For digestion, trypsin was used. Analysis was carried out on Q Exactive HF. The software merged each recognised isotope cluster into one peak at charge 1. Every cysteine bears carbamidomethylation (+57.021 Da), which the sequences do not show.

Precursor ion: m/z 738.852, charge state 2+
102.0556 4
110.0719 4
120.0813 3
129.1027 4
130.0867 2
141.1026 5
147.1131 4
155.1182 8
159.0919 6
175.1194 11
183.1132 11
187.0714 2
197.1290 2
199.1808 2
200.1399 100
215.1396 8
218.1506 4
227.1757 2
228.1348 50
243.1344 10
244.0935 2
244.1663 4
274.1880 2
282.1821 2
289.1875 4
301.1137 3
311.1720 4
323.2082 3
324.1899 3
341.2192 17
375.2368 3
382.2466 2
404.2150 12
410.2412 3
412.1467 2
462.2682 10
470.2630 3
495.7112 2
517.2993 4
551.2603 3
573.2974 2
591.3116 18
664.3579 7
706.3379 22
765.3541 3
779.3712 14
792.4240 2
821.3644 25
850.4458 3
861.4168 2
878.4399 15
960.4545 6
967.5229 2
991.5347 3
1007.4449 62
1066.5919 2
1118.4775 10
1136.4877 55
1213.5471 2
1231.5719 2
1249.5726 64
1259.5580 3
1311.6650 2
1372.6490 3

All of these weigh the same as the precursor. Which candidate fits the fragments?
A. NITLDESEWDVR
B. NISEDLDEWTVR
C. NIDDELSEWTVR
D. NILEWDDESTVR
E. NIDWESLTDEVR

D = NILEWDDESTVR. Matching the b and y ions to the spectrum gives 4 for A, 5 for B, 5 for C, 13 for D and 4 for E.

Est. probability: 99%
Interpreted peaks:
- 175.1194: y1+
- 274.1880: y2+
- 375.2368: y3+
- 462.2682: y4+
- 591.3116: y5+
- 706.3379: y6+
- 821.3644: y7+
- 1007.4449: y8+
- 1136.4877: y9+
- 1249.5726: y10+
- 228.1348: b2+
- 341.2192: b3+
- 470.2630: b4+
- 573.2974: y5-H2O+
- 495.7112: y8-NH3++
- 1118.4775: y9-H2O+
- 1231.5719: y10-H2O+
- 323.2082: b3-H2O+
- 324.1899: b3-NH3+
- 200.1399: a2+
- 199.1808: IL-CO internal
- 215.1396: LE-CO internal
- 227.1757: IL internal
- 243.1344: LE internal
- 102.0556: immonium E
- 159.0919: immonium W